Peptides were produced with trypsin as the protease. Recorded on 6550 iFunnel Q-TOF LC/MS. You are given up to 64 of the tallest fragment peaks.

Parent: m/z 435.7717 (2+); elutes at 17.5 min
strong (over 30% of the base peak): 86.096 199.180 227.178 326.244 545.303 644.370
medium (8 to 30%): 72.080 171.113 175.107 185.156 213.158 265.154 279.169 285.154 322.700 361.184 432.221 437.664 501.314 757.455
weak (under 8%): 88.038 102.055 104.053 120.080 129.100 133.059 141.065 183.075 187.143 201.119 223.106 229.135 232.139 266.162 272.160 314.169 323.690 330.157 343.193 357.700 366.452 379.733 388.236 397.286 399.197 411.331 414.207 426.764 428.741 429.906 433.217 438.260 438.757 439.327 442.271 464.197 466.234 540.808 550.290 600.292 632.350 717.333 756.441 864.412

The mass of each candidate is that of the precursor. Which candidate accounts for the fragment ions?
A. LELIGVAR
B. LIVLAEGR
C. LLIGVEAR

B fits best. Matches (b and y ions) = 1 for A, 9 for B and 4 for C.

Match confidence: confident
Labelled peaks:
72.080,immonium V
86.096,immonium L/I
102.055,immonium E
199.180,a2
213.158,IV internal
227.178,b2
232.139,y2
314.169,LAE internal
326.244,b3
361.184,y3
411.331,a4
414.207,y4-H2O
426.764,precursor-H2O++
432.221,y4
439.327,b4
545.303,y5
644.370,y6
757.455,y7